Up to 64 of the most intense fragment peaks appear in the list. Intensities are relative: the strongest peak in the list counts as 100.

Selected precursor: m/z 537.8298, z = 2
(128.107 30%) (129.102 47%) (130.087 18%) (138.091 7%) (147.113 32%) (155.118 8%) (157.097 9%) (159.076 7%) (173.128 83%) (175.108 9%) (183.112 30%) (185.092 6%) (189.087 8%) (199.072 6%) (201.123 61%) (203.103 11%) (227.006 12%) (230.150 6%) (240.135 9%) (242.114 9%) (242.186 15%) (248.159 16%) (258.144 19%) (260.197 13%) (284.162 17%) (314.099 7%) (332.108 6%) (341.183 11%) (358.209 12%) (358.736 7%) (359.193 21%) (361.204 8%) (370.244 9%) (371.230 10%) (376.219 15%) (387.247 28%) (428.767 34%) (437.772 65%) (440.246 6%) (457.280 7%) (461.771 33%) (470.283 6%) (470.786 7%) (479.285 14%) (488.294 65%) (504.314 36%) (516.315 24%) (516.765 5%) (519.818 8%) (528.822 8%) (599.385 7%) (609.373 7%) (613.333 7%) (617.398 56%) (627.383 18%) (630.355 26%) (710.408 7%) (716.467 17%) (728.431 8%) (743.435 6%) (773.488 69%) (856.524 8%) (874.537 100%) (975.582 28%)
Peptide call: VTTGVLKQTK
Reliability: 0.99
Mods: none | Theoretical neutral mass: 1073.6445 Da | Mass error: +0.5 ppm | Intensity explained: 78% | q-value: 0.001 | Protein's organism: Homo sapiens | Neutral mass: 1073.645 Da | Cleavage: one end was not made by the enzyme | Residues the ladder does not order: none
Fragment annotation: 129.102 = y1-H2O, 130.087 = y1-NH3, 147.113 = y1, 157.097 = internal GV, 159.076 = internal TG, 173.128 = a2, 175.108 = internal TT-CO, 183.112 = b2-H2O, 185.092 = internal TT-H2O, 201.123 = b2, 203.103 = internal TT, 230.150 = y2-H2O, 240.135 = internal TGV-H2O, 242.186 = internal LK, 248.159 = y2, 258.144 = internal TGV, 284.162 = b3-H2O, 341.183 = b4-H2O, 358.209 = y3-H2O, 358.736 = y6 2+, 359.193 = b4, 370.244 = internal LKQ, 371.230 = internal TGVL, 376.219 = y3, 387.247 = y7 2+, 428.767 = y8-H2O 2+, 437.772 = y8 2+, 440.246 = b5-H2O, 479.285 = y9-H2O 2+, 488.294 = y9 2+, 504.314 = y4, 528.822 = p-H2O 2+, 599.385 = y5-H2O, 617.398 = y5, 716.467 = y6, 773.488 = y7, 856.524 = y8-H2O, 874.537 = y8, 975.582 = y9

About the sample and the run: In terms of species, the sample is from Homo sapiens. Peptides were produced with trypsin as the protease. The instrument was Orbitrap Exploris 480, and the fragmentation method was HCD.